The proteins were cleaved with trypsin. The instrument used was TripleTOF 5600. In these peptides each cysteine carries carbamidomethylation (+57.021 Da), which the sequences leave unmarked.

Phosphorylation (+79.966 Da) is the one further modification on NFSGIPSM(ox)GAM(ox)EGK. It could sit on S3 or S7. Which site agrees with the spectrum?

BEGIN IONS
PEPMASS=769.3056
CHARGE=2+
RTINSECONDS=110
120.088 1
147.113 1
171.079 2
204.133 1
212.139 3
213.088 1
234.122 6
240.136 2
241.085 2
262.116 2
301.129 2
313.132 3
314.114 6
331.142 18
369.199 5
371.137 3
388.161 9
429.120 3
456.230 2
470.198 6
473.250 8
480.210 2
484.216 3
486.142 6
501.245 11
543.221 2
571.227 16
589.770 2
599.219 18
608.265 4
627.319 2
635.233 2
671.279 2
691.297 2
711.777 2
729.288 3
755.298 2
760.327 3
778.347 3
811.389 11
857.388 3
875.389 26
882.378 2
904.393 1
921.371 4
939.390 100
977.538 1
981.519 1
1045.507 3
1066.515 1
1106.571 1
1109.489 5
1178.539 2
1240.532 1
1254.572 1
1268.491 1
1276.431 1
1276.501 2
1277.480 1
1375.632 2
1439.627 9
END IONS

The site is S3, and the peptide is written NFS(ph)GIPSM(ox)GAM(ox)EGK. Ion(s) y9++ at 470.198, b5+ at 599.219 and y9+ at 939.390: match for S3, no match for S7.

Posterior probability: 0.99
Peak labels: 147.113 y1+, 204.133 y2+, 234.122 a2+, 262.116 b2+, 331.142 b3-H3PO4+, 388.161 b4-H3PO4+, 429.120 b3+, 470.198 y9++, 480.210 y4+, 486.142 b4+, 501.245 b5-H3PO4+, 571.227 a5+, 589.770 y12-H3PO4++, 599.219 b5+, 608.265 y6+, 755.298 y7+, 875.389 y9-CH4SO+, 921.371 y9-H2O+, 939.390 y9+, 1109.489 y11+, 1178.539 y12-H3PO4+, 1276.501 y12+